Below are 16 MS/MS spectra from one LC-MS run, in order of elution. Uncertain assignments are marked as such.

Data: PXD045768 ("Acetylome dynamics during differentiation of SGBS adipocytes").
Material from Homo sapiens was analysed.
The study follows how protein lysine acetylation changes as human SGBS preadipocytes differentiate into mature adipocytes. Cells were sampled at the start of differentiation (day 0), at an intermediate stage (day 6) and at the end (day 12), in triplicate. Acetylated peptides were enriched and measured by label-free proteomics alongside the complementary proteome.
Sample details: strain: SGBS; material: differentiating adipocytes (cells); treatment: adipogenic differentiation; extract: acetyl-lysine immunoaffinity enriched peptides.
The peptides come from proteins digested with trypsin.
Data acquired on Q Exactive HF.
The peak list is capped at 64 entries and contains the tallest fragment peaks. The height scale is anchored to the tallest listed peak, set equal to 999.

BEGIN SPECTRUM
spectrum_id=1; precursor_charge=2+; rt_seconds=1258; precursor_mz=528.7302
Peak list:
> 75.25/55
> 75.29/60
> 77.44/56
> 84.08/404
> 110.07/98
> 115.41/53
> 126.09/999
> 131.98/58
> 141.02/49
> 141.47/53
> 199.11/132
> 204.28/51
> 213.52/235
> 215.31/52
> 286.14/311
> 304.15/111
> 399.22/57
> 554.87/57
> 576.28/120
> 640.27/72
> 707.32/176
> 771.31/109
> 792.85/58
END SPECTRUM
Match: DK[Acetyl]MC[Carbamidomethyl]SM[Oxidation]VK (confidence 75%); DK[Acetyl]M[Oxidation]C[Carbamidomethyl]SMVK (confidence 10%)
The fragments leave the site open.
Protein: Small ribosomal subunit protein eS1 (RPS3A, P61247)
Location: 108-115
Taxon: Homo sapiens
Fragment annotation for the leading candidate:
mz,ion
84.08,imm K-NH3
126.09,imm K(ac)-NH3
286.14,b(2)
576.28,y(5)-CH4SO
640.27,y(5)
707.32,y(6)-CH4SO
771.31,y(6)

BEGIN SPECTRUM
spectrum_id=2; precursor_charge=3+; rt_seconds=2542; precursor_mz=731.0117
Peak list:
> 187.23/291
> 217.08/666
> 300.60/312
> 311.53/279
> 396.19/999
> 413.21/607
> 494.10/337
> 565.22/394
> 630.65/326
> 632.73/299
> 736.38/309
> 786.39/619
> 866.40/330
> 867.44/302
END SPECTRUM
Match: TDFQQGC[Carbamidomethyl]AK[Acetyl]TLYHSVHEK (confidence 60%)
Fragment annotation:
mz,ion
217.08,b(2)
396.19,y(3)-NH3
413.21,y(3)
736.38,y(6)
786.39,y(13)^2

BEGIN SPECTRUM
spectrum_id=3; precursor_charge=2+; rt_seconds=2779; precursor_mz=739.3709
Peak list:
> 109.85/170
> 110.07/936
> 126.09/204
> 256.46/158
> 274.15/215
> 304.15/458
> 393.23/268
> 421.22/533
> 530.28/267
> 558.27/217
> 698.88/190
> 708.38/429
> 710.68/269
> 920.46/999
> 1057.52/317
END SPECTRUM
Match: [Acetyl]-AK[Acetyl]HHPDLIFC[Carbamidomethyl]R (confidence 90%)
PTMs: acetylation on the N-terminus, acetylation on K2 and carbamidomethylation on C10
Monoisotopic mass: 1476.7296 Da
Share of listed intensity explained: 74%
Protein: PHD finger-like domain-containing protein 5A (PHF5A, Q7RTV0)
Location: 2-12
Taxon: Homo sapiens
Order taken from the database: A1-H3, P5-D6, L7-R11
Fragment annotation:
mz,ion
110.07,imm H
126.09,imm K(ac)-NH3
393.23,a(3)
421.22,b(3)
530.28,a(4)
558.27,b(4)
708.38,y(5)
920.46,y(7)
1057.52,y(8)

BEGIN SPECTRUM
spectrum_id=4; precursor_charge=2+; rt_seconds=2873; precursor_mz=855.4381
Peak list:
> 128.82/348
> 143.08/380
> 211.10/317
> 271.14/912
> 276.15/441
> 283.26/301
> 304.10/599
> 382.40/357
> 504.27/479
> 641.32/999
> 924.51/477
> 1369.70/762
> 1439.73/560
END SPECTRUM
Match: AAQASDLEK[Acetyl]IHLDEK (confidence 90%)
PTMs: acetylation on K9
Monoisotopic mass: 1708.8632 Da
Share of listed intensity explained: 61%
Protein: Transaldolase (TALDO1, P37837)
Location: 278-292
Taxon: Homo sapiens
Order taken from the database: A4-E8, K9-I10, L12-D13, E14-K15
Fragment annotation:
mz,ion
143.08,b(2)
271.14,b(3)
276.15,y(2)
504.27,y(4)
641.32,y(5)
924.51,y(7)
1439.73,y(12)

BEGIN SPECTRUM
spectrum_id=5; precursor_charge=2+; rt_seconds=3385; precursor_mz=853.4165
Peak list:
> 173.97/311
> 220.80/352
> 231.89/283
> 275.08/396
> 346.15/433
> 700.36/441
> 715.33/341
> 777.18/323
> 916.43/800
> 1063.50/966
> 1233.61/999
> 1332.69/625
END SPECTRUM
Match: GC[Carbamidomethyl]GVVK[Acetyl]FESPEVAER (confidence 90%)
PTMs: carbamidomethylation on C2 and acetylation on K6
Monoisotopic mass: 1704.8141 Da
Share of listed intensity explained: 57%
Protein: Heterogeneous nuclear ribonucleoprotein M (HNRNPM, P52272)
Location: 693-707
Taxon: Homo sapiens
Order taken from the database: G1-G3, E8-S9, P10-R15
Fragment annotation:
mz,ion
275.08,b(3)
700.36,y(6)
916.43,y(8)
1063.50,y(9)
1233.61,y(10)

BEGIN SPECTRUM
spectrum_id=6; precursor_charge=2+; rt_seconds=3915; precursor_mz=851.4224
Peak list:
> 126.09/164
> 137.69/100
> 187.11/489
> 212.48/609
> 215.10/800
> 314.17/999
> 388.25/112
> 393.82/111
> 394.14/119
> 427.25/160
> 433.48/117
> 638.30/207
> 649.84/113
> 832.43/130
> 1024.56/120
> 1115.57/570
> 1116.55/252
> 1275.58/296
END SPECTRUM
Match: DVVIC[Carbamidomethyl]PDASLEDAK[Acetyl]K (confidence 85%)
PTMs: carbamidomethylation on C5 and acetylation on K14
Monoisotopic mass: 1700.8291 Da
Share of listed intensity explained: 72%
Protein: Parkinson disease protein 7 (PARK7, Q99497)
Location: 49-63
Taxon: Homo sapiens
Order taken from the database: D1-V2, P6-A8, S9-D12, A13-K15
Fragment annotation:
mz,ion
126.09,imm K(ac)-NH3
187.11,a(2)
215.10,b(2)
314.17,b(3)
388.25,y(3)
427.25,b(4)
638.30,y(11)^2
832.43,y(7)
1115.57,y(10)
1275.58,y(11)

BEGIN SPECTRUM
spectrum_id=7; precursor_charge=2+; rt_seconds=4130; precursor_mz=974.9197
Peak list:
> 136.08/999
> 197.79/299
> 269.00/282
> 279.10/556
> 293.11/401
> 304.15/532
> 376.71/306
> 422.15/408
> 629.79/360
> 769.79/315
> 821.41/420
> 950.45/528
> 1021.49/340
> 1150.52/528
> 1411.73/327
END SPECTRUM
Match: YDYEEVEAEGANK[Acetyl]MMK (confidence 80%); YDYEEVEAEGANKMMK[Acetyl] (confidence 10%)
The fragments leave the site open.
Protein: Phosphoglucomutase-1 (PGM1, P36871)
Location: 428-443
Taxon: Homo sapiens
Fragment annotation for the leading candidate:
mz,ion
136.08,imm Y
279.10,b(2)
422.15,internal YEE
821.41,y(7)
950.45,y(8)
1021.49,y(9)
1150.52,y(10)

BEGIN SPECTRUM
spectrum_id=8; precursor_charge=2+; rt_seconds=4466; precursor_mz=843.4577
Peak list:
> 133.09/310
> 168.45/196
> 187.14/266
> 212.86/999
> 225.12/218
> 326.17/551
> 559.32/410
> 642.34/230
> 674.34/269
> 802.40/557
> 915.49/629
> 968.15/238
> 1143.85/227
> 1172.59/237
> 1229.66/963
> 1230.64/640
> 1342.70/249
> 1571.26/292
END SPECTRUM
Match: ELTIGSK[Acetyl]LQDAEIAR (confidence 90%)
PTMs: acetylation on K7
Monoisotopic mass: 1684.8996 Da
Share of listed intensity explained: 51%
Protein: Protein S100-A6 (S100A6, P06703)
Location: 41-55
Taxon: Homo sapiens
Order taken from the database: E1-T3, G5-K7, A11-R15
Fragment annotation:
mz,ion
225.12,b(2)-H2O
326.17,b(3)-H2O
559.32,y(5)
674.34,y(6)
802.40,y(7)
915.49,y(8)
1229.66,y(11)
1342.70,y(12)

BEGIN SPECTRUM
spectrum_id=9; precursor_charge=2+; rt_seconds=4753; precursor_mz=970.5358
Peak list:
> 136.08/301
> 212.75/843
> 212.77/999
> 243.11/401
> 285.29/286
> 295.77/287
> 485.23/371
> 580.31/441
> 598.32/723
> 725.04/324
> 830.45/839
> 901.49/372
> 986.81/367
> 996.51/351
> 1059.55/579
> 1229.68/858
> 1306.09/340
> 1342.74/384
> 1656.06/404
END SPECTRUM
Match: EIQNLIK[Acetyl]ASAPESGLLSK (confidence 90%)
PTMs: acetylation on K7
Monoisotopic mass: 1939.0626 Da
Share of listed intensity explained: 52%
Protein: Isochorismatase domain-containing protein 1 (ISOC1, Q96CN7)
Location: 280-297
Taxon: Homo sapiens
Order taken from the database: E1-N4, A8-S9, P11-K18
Fragment annotation:
mz,ion
243.11,internal QN
485.23,b(4)
580.31,b(5)-H2O
598.32,b(5)
830.45,y(8)
901.49,y(9)
1059.55,y(11)
1229.68,y(12)
1342.74,y(13)

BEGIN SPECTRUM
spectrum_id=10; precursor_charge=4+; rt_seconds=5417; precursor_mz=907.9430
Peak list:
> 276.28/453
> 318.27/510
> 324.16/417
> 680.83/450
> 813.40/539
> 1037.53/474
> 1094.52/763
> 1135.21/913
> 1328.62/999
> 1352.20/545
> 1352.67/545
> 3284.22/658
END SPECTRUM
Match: VQGSC[Carbamidomethyl]EGAHPHLLLSFPYGHLSFGFMQDLQQK (confidence 60%)
Fragment annotation:
mz,ion
1037.53,y(8)
1094.52,y(9)
1328.62,y(11)
1352.20,y(23)^2

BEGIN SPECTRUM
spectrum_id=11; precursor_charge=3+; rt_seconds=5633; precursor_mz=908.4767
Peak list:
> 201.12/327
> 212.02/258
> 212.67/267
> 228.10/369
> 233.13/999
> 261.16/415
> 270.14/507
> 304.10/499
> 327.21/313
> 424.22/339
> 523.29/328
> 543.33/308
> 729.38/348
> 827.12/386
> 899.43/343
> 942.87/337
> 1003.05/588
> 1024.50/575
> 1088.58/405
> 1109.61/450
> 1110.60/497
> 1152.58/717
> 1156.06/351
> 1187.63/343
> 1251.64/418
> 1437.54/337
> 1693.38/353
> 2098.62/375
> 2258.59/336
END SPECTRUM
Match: GSTPYGGVK[Acetyl]LEDLIVKDGLTDVYNK (confidence 90%)
PTMs: acetylation on K9
Monoisotopic mass: 2722.4065 Da
Share of listed intensity explained: 37%
Protein: Acetyl-CoA acetyltransferase, mitochondrial (ACAT1, P24752)
Location: 166-190
Taxon: Homo sapiens
Order taken from the database: G1-Y5, G6-V8, K9-I14, D17-D21, N24-K25
Fragment annotation:
mz,ion
228.10,b(3)-H2O
261.16,y(2)
327.21,internal GVK[Acetyl]
424.22,y(3)
523.29,y(4)
1003.05,y(17)^2
1024.50,y(9)
1109.61,y(20)^2
1152.58,y(10)
1251.64,y(11)

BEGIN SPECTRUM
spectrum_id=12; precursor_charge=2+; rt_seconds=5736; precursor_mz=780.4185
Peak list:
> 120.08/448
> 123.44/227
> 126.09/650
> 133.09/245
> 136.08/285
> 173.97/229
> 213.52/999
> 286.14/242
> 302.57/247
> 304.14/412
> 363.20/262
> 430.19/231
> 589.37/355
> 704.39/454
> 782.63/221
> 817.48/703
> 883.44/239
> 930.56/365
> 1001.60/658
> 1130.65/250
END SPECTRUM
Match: K[Acetyl]DWSALSSLARQR (confidence 90%)
PTMs: acetylation on K1
Monoisotopic mass: 1558.8216 Da
Share of listed intensity explained: 34%
Protein: Ladinin-1 (LAD1, O00515)
Location: 6-18
Taxon: Homo sapiens
Order taken from the database: K1-D2, W3-S4, S7-R13
Fragment annotation:
mz,ion
126.09,imm K(ac)-NH3
286.14,b(2)
817.48,y(7)
930.56,y(8)
1001.60,y(9)

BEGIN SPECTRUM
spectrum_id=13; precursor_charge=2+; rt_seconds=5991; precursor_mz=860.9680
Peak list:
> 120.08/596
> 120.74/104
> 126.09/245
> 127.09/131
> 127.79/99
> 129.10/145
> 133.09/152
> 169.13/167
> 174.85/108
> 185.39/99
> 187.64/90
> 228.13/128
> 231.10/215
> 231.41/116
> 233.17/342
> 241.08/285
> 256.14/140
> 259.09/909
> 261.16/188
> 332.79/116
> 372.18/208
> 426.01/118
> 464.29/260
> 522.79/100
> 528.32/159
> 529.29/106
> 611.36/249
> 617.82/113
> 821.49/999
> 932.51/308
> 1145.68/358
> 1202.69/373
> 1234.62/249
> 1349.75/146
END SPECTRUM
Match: EEIFGPVQPLFK[Acetyl]FK (confidence 95%)
PTMs: acetylation on K12
Monoisotopic mass: 1719.9236 Da
Share of listed intensity explained: 75%
Protein: Aldehyde dehydrogenase X, mitochondrial (ALDH1B1, P30837)
Location: 415-428
Taxon: Homo sapiens
Order taken from the database: P6-Q8, P9-L10, K12-K14
Fragment annotation:
mz,ion
120.08,imm F
126.09,imm K(ac)-NH3
129.10,y(1)-H2O
228.13,internal VQ
231.10,a(2)
233.17,internal IF-CO
241.08,b(2)-H2O
259.09,b(2)
261.16,internal IF
372.18,b(3)
464.29,y(3)
528.32,internal PLFK[Acetyl]
611.36,y(4)
821.49,y(6)
932.51,y(7)-NH3
1145.68,y(9)
1202.69,y(10)
1349.75,y(11)

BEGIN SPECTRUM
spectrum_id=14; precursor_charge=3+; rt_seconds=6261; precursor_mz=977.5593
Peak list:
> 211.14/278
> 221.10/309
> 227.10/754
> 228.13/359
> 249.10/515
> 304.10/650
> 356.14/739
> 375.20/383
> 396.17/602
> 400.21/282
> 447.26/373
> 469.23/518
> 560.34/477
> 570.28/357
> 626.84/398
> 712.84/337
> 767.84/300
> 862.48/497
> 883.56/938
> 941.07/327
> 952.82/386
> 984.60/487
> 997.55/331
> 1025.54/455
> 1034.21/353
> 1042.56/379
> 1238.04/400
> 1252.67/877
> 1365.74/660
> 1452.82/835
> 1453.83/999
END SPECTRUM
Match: VLVAQHDVYK[Acetyl]GLLPEELTPLILATQK (confidence 90%)
PTMs: acetylation on K10
Monoisotopic mass: 2929.6528 Da
Share of listed intensity explained: 49%
Protein: Electron transfer flavoprotein subunit alpha, mitochondrial (ETFA, P13804)
Location: 76-101
Taxon: Homo sapiens
Order taken from the database: V1-V8, K10-G11, P14-L17, P19-I21, A23-K26
Fragment annotation:
mz,ion
356.14,internal PEE
447.26,y(4)
469.23,internal LPEE
560.34,y(5)
570.28,internal PEELT
626.84,b(11)^2
862.48,b(8)
883.56,y(8)
984.60,y(9)
1025.54,b(9)
1252.67,b(11)
1365.74,b(12)
1452.82,y(13)

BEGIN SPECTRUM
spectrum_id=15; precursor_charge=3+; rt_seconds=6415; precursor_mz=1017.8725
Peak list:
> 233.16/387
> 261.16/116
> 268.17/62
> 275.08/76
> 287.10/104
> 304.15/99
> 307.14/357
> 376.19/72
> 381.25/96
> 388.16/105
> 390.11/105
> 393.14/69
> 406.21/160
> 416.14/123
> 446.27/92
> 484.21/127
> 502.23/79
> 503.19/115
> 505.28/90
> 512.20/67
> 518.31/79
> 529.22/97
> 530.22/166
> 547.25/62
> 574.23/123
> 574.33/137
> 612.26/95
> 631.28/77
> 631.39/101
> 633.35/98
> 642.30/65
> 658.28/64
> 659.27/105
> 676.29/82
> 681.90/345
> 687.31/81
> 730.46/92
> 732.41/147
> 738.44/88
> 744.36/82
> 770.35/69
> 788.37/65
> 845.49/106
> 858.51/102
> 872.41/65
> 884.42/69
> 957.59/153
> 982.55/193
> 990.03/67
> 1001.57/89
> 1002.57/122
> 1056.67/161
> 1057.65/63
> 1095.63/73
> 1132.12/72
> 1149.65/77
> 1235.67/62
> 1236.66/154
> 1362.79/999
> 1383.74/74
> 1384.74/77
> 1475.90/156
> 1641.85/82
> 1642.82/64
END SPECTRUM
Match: FLDGNELTLADC[Carbamidomethyl]NLLPK[Acetyl]LHIVQVVC[Carbamidomethyl]K (confidence 99%)
PTMs: carbamidomethylation on C12, acetylation on K17 and carbamidomethylation on C25
Monoisotopic mass: 3050.5933 Da
Share of listed intensity explained: 64%
Protein: Chloride intracellular channel protein 1 (CLIC1, O00299)
Location: 167-192
Taxon: Homo sapiens
Order taken from the database: F1-L2, G4-N5, T8-L14, P16-K17, C25-K26
Fragment annotation:
mz,ion
233.16,a(2)
261.16,b(2)
268.17,internal PK[Acetyl]
275.08,internal C[Carbamidomethyl]N
287.10,internal DGN
307.14,y(2)
376.19,b(3)
381.25,internal LPK[Acetyl]
388.16,internal C[Carbamidomethyl]NL
390.11,internal DC[Carbamidomethyl]N
406.21,y(3)
416.14,internal DGNE
503.19,internal DC[Carbamidomethyl]NL
505.28,y(4)
518.31,internal PK[Acetyl]LH
530.22,b(5)-NH3
547.25,b(5)
631.39,internal PK[Acetyl]LHI
633.35,y(5)
658.28,b(6)-H2O
659.27,b(6)-NH3
676.29,b(6)
681.90,y(11)^2
730.46,internal PK[Acetyl]LHIV
732.41,y(6)
738.44,y(12)^2
845.49,y(7)
872.41,b(8)-H2O
982.55,y(8)
1095.63,y(9)
1132.12,y(19)^2
1362.79,y(11)
1475.90,y(12)

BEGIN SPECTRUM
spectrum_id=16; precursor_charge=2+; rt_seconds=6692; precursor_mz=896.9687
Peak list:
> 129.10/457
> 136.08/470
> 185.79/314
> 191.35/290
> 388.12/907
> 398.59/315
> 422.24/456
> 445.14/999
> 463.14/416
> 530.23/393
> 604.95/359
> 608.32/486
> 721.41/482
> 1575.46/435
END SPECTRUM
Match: EEM[Oxidation]GIGGVLGLLWFQK (confidence 90%)
PTMs: oxidation on M3
Monoisotopic mass: 1791.9229 Da
Share of listed intensity explained: 62%
Protein: ATP-citrate synthase (ACLY, P53396)
Location: 865-880
Taxon: Homo sapiens
Order taken from the database: E1-G4, I5-L11, F14-K16
Fragment annotation:
mz,ion
129.10,y(1)-H2O
388.12,b(3)-H2O
422.24,y(3)
445.14,b(4)-H2O
463.14,b(4)
608.32,y(4)
721.41,y(5)